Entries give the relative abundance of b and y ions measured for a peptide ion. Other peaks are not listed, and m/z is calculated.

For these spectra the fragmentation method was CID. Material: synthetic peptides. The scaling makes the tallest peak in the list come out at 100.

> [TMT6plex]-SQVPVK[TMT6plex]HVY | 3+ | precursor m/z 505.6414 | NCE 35
209.61 2 y3++
281.15 3 y2
388.24 2 y4++
418.21 6 y3
445.26 100 b2
486.30 14 y6++
535.83 5 y7++
544.33 17 b3
549.36 92 b6++
617.89 60 b7++
740.45 3 b5
775.47 3 y4
971.59 2 y6

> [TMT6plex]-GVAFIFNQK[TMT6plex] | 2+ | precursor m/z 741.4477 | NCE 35
287.19 25 b1
376.28 92 y1
386.26 45 b2
457.30 51 b3
504.33 23 y2
513.30 4 y6++
604.37 92 b4
618.38 57 y3
717.45 94 b5
765.45 100 y4
864.52 42 b6
878.53 58 y5
978.56 29 b7
1025.60 60 y6
1096.64 68 y7
1106.62 53 b8
1195.70 12 y8

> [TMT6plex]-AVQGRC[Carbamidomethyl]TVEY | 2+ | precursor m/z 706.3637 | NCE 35
301.21 9 b1
371.23 6 b5++
400.28 10 b2
451.25 3 b6++
501.77 8 b7++
506.73 1 y8++
528.33 11 b3
551.31 18 b8++
585.36 3 b4
615.83 100 b9++
741.46 2 b5
827.37 1 y6
884.39 11 y7
1002.54 2 b7
1012.45 9 y8
1101.60 4 b8
1111.52 12 y9
1230.65 1 b9

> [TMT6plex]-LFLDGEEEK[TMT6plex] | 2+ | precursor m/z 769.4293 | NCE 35
343.25 16 b1
376.28 40 y1
468.23 1 y6++
490.32 17 b2
505.32 14 y2
524.77 3 y7++
598.31 6 y8++
603.41 12 b3
634.36 54 y3
718.43 100 b4
775.46 1 b5
820.42 73 y5
904.50 9 b6
935.45 18 y6
1033.54 10 b7
1048.54 20 y7
1162.58 19 b8
1195.60 15 y8

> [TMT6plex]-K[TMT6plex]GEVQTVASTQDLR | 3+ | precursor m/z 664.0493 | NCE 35
288.20 27 y2
387.25 8 b3++
436.78 4 b4++
500.81 11 b5++
551.34 14 b6++
587.43 2 b1
600.87 11 b7++
632.34 1 y5
679.91 5 b9++
719.37 5 y6
730.43 1 b10++
773.49 2 b3
790.41 8 y7
794.46 2 b11++
851.97 100 b12++
872.56 2 b4
889.47 3 y8
908.51 2 b13++
990.52 3 y9
1000.62 1 b5
1101.67 1 b6
1118.58 1 y10
1200.74 1 b7
1217.65 1 y11

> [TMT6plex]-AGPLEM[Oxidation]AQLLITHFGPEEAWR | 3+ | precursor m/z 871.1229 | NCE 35
301.21 2 b1
358.23 3 b2
361.20 2 y2
422.70 11 y7++
432.24 5 y3
455.28 1 b3
496.24 1 y8++
561.28 9 y4
564.76 7 y9++
568.37 16 b4
615.29 8 y10++
671.83 8 y11++
690.32 3 y5
697.41 17 b5
728.37 6 y12++
784.91 4 y13++
787.37 19 y6
810.95 11 b13++
844.44 100 b6
848.94 20 y14++
884.46 6 y15++
913.00 7 b15++
915.48 5 b7
957.98 4 y16++
961.52 3 b16++
991.46 49 y8
1022.50 1 y17++
1026.05 5 b17++
1043.54 11 b8
1090.57 10 b18++
1126.09 8 b19++
1127.57 3 y19++
1128.52 31 y9
1156.08 3 y20++
1156.62 12 b9
1219.12 6 b20++
1229.57 38 y10
1269.71 9 b10
1342.65 14 y11
1382.79 9 b11
1455.74 7 y12
1483.84 7 b12
1568.82 2 y13

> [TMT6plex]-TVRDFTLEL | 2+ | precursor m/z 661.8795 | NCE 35
261.14 1 y2
331.22 2 b1
351.21 23 b4++
424.75 3 b5++
430.29 2 b2
475.28 8 y4
531.81 20 b7++
586.39 3 b3
596.33 100 b8++
622.34 4 y5
701.41 12 b4
848.48 1 b5
893.47 2 y7
949.53 3 b6
992.54 3 y8
1062.61 7 b7
1191.66 3 b8

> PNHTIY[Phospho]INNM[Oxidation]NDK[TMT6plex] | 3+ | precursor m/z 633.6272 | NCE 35
246.15 1 y2++
303.18 3 y3++
349.16 7 b3
376.28 96 y1
403.67 6 b6++
433.72 49 y5++
450.21 10 b4
460.21 7 b7++
490.74 30 y6++
491.30 70 y2
517.23 26 b8++
547.28 39 y7++
563.29 45 b5
574.25 30 b9++
605.35 100 y3
647.77 20 b10++
668.79 46 y8++
704.79 32 b11++
725.34 6 y9++
752.38 16 y4
762.30 35 b12++
775.86 7 y10++
806.32 25 b6
844.39 7 y11++
866.42 7 y5
901.41 7 y12++
919.41 29 b7
980.47 1 y6
1033.45 23 b8
1093.55 6 y7
1147.49 9 b9

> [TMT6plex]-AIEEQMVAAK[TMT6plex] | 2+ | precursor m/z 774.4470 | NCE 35
301.21 42 b1
376.28 58 y1
414.29 37 b2
447.31 63 y2
518.35 100 y3
543.33 65 b3
617.42 63 y4
672.38 65 b4
748.46 46 y5
800.44 56 b5
876.52 47 y6
931.48 79 b6
1005.56 64 y7
1030.54 85 b7
1101.58 61 b8
1134.60 62 y8
1172.62 42 b9
1247.69 35 y9

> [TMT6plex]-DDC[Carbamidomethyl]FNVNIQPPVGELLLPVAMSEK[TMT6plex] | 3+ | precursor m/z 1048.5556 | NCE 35
345.20 1 b1
376.28 4 y1
495.78 6 y7++
505.32 6 y2
552.32 3 y8++
592.35 7 y3
620.25 1 b3
723.39 9 y4
767.32 2 b4
794.43 7 y5
881.37 3 b5
893.50 2 y6
905.02 95 y15++
969.05 12 y16++
980.43 16 b6
990.55 97 y7
1025.59 4 y17++
1082.62 4 y18++
1094.48 5 b7
1103.63 18 y8
1189.17 1 y20++
1207.56 23 b8
1216.72 8 y9
1329.80 2 y10
1335.62 100 b9
1515.87 3 y12
1628.79 3 b12
1809.04 3 y15

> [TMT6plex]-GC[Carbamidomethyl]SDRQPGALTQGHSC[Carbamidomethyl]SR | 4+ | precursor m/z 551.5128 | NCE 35
175.12 6 y1
262.15 4 y2
323.64 26 y5++
352.15 14 y6++
403.19 36 b5++
416.18 4 y7++
422.18 23 y3
447.22 6 b2
466.70 10 y8++
467.22 31 b6++
509.21 90 y4
515.75 16 b7++
518.92 80 y14+++
523.25 10 y9++
534.25 11 b3
544.26 20 b8++
557.27 3 y15+++
558.76 3 y10++
565.61 24 b14+++
579.78 73 b9++
587.28 6 y11++
594.62 19 b15+++
635.80 96 y12++
639.62 4 y17+++
646.27 34 y5
647.97 7 b16+++
649.28 47 b4
676.98 13 b17+++
686.85 61 b11++
699.83 4 y13++
703.29 64 y6
750.87 49 b12++
777.88 6 y14++
779.39 100 b13++
805.38 1 b5
831.35 16 y7
835.39 1 y15++
847.92 1 b14++
932.40 6 y8
933.44 3 b6
1014.96 1 b17++

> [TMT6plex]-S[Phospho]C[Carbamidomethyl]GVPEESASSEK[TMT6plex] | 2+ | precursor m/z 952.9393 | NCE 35
376.28 6 y1
397.17 3 b1
505.32 2 y2
592.35 4 y3
596.80 1 y9++
614.22 4 b3
679.38 6 y4
713.29 52 b4
750.42 4 y5
837.45 12 y6
939.38 2 b6
966.49 8 y7
1068.43 4 b7
1095.54 1 y8
1192.59 100 y9
1291.66 2 y10
1348.68 4 y11
1508.71 5 y12
1529.60 2 b12

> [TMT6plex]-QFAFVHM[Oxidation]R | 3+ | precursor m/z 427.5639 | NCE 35
120.08 2 imm. F
175.12 4 y1
230.11 25 y3++
279.64 25 y4++
322.15 19 y2
353.18 17 y5++
358.23 17 b1
388.70 4 y6++
459.21 100 y3
462.23 1 y7++
480.27 23 b6++
505.30 49 b2
553.79 4 b7++
558.28 42 y4
576.33 92 b3
705.35 26 y5
723.40 81 b4
776.39 1 y6
822.47 23 b5

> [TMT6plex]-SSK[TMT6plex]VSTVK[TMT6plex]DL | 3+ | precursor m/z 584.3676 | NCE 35
381.25 36 b3++
430.78 36 b4++
474.30 36 b5++
524.82 36 b6++
574.36 36 b7++
604.39 27 y3
674.43 45 y8++
703.46 27 y4
717.95 45 y9++
761.49 100 b3
804.50 18 y5
891.53 36 y6
990.60 9 y7